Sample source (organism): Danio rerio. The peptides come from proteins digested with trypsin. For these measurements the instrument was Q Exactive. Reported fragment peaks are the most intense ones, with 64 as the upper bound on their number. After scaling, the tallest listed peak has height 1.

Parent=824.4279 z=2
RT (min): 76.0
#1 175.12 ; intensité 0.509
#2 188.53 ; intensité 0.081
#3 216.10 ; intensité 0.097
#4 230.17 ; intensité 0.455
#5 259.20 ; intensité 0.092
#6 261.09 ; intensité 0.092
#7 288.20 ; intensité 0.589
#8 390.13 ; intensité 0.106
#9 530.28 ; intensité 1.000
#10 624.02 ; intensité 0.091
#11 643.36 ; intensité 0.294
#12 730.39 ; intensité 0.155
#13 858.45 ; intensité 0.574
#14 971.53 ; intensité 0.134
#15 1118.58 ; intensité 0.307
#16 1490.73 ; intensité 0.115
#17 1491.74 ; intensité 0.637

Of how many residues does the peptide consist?
Peptide length = 12 residues.

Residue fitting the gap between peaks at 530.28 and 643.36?
The observed gap, 113.08, agrees with the residue mass of leucine or isoleucine (L/I), 113.08.

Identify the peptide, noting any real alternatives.
(tmt)-GQDLSQIMEEIR
Confidence: confident

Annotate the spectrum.
b3 at 530.28; y2 at 288.20; b6 at 858.45; y1 at 175.12; tag ion at 230.17; y9 at 1118.58; b4 at 643.36; b5 at 730.39; b7 at 971.53; int(MEE) at 390.13; int(SQ) at 216.10; a1 at 259.20; int(ME) at 261.09

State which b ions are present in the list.
b3, b4, b5, b6 and b7.

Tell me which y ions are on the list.
y1, y2 and y9.

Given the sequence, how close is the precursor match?
By calculation the m/z is 824.4323, which means an error of -5.3 ppm.